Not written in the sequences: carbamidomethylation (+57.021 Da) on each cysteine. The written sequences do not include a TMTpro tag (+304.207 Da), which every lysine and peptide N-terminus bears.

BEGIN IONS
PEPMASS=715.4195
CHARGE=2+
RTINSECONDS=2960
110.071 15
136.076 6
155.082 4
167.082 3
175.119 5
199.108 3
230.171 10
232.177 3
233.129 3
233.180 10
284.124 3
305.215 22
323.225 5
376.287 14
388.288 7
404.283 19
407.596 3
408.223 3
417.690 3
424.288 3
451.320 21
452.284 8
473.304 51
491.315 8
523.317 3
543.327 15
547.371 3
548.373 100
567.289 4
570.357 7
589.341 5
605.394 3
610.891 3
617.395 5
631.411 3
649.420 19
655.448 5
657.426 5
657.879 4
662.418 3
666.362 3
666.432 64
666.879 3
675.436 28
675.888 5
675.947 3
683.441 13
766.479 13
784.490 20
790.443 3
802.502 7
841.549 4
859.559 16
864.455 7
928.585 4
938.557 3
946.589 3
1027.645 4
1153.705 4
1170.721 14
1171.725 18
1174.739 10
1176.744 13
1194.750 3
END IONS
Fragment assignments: 451.32 -> y1; 548.37 -> y2; 649.42 -> y3; 859.56 -> y5; 404.28 -> b1; 631.41 -> y3-H2O; 841.55 -> y5-H2O; 928.59 -> y6-H3PO4; 473.30 -> b2-H3PO4; 570.36 -> b3-H3PO4; 683.44 -> b4-H3PO4; 784.49 -> b5-H3PO4; 864.46 -> b5-H2O; 376.29 -> a1; 666.43 -> prec-H3PO4(2+); 199.11 -> internal TP; 305.22 -> tag ion
Call: VS[+79.9663]PLTPK
Certainty: 99%
Modifications: phosphorylation on S2; Formula: C50[13C]14H111N10[15N]4O19P; Calculated mass: 1428.8239 Da; Mass error: +0.4 ppm; Taxon: Homo sapiens; Observed mass: 1428.824 Da; Order not shown by the fragments: P3-L4

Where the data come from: The sample derives from Homo sapiens. Recorded for this sample: strain: HEC-50B; material: cells; time: 12 days culture; extract: phosphopeptides (Fe-NTA enrichment); mixed conditions: wild type and MAPK14 knockout, 2D monolayer and 3D spheroid; fraction: 3. The protein sample was treated with trypsin for digestion. Data were collected with HCD fragmentation on Orbitrap Exploris 480.